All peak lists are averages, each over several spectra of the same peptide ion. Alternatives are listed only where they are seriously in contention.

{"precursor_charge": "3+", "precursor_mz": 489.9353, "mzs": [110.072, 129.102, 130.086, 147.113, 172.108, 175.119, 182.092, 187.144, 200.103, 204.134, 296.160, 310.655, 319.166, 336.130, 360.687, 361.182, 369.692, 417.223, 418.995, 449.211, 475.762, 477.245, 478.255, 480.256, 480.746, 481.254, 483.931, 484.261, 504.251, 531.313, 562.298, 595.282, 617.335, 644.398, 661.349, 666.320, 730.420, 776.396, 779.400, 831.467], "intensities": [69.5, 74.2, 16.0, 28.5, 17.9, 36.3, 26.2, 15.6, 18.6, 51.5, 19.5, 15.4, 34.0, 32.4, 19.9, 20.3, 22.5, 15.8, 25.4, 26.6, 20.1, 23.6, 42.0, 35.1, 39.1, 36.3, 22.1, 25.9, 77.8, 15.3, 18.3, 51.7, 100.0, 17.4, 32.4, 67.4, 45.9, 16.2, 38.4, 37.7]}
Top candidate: KEEIHTLLSQNR, near certain
Modified residues: none
Formula: C62H106N20O21
Explained intensity: 44%
Bond coverage: 6 of 11
Order not fixed by the main ion series: K1-H5, Q10-N11
Peak labels:
y5: 617.34
y4: 504.25
immonium H: 110.07
y6: 730.42
y7: 831.47
y1: 175.12
b5(2+): 319.17
y11-H2O(2+): 661.35
precursor-NH3(3+): 484.26
b6(2+): 369.69
precursor-H2O(3+): 483.93
b6-NH3(2+): 361.18
y8-H2O(2+): 475.76
b6-H2O(2+): 360.69
y3: 417.22
b5-NH3(2+): 310.66

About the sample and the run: The sample material stems from Escherichia coli. Fragment ions were generated by HCD.